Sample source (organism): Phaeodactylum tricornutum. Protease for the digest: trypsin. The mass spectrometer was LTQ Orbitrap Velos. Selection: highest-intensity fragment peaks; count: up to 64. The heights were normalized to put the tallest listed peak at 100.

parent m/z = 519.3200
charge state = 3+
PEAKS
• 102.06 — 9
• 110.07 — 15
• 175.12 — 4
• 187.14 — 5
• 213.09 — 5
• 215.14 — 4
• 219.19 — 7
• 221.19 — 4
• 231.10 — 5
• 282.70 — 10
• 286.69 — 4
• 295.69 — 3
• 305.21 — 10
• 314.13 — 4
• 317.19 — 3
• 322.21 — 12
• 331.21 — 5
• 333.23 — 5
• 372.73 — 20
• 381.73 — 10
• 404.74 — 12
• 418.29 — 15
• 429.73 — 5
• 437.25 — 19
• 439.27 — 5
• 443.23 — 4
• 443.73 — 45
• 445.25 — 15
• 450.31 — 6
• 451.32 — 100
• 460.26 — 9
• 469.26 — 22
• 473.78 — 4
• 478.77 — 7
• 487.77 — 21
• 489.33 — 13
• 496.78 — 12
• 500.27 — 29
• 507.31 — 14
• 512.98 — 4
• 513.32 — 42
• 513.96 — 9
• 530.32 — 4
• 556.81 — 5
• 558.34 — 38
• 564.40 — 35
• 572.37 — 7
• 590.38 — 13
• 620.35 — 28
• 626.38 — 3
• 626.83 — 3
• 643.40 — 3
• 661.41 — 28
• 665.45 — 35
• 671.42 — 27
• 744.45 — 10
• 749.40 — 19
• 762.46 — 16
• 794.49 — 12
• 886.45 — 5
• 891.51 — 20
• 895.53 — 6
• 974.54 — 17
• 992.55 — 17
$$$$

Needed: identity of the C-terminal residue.
K = lysine.

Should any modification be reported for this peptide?
Yes, report an iTRAQ 8-plex tag on the N-terminus and an iTRAQ 8-plex tag on K9.

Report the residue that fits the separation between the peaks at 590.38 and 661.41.
Observed 71.03, residue mass 71.04, matched to alanine (A).

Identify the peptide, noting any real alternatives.
1. (+304.21)-IATATETLK(+304.21) | very strong, 99%

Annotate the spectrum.
imm(E)	102.06
int. TL-CO	187.14
int. TE-H2O	213.09
int. TL	215.14
int. TE	231.10
y2++	282.70
cleaved tag	305.21
y3++	333.23
b1	418.29
y5-H2O++	439.27
y1	451.32
b2	489.33
p-H2O+++	513.32
y2	564.40
b3-H2O	572.37
b3	590.38
b4-H2O	643.40
b4	661.41
y3	665.45
b5-H2O	744.45
b5	762.46
y4	794.49
b6	891.51
y5	895.53
b7-H2O	974.54
b7	992.55

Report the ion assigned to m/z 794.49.
That peak, m/z 794.49, is y4: the last 4 residues (ETLK), charge 1+.

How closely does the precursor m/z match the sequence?
The error is -3.9 ppm relative to the theoretical m/z of 519.3220.